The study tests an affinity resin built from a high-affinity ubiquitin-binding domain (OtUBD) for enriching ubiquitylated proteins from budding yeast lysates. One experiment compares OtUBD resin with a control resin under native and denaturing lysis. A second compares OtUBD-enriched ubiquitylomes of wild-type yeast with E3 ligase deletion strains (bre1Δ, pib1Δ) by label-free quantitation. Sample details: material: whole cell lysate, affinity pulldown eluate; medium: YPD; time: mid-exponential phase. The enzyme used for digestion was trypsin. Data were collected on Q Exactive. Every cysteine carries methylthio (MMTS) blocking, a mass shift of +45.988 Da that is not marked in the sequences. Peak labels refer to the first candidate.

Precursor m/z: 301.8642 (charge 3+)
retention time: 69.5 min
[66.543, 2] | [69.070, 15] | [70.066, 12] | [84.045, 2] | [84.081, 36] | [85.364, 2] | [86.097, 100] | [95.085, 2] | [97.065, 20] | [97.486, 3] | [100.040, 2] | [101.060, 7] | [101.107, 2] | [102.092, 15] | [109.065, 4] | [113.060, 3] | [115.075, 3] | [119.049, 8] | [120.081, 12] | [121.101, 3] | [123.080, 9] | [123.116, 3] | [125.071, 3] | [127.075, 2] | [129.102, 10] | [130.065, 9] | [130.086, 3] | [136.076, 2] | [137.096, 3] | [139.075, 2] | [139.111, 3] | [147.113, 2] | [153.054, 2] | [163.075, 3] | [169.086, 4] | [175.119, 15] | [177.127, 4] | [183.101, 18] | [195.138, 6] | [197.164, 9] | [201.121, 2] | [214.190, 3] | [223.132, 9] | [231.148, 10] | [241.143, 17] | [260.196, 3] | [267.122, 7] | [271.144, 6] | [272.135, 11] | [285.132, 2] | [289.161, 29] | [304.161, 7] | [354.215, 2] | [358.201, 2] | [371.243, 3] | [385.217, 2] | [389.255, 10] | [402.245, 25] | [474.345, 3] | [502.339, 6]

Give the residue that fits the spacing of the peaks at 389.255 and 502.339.
The gap amounts to 113.084; the matching residue is leucine or isoleucine (L/I) at residue mass 113.084.

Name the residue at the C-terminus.
Arginine, written R.

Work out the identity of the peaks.
175.119 [y1], 289.161 [y2], 402.245 [y3], 389.255 [b3], 502.339 [b4], 272.135 [y2-NH3], 385.217 [y3-NH3], 371.243 [b3-H2O], 101.107 [a1], 214.190 [a2], 474.345 [a4], 84.081 [imm K-NH3], 86.097 [imm L/I], 120.081 [imm F]

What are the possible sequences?
KIFIINR
Reliability: 95%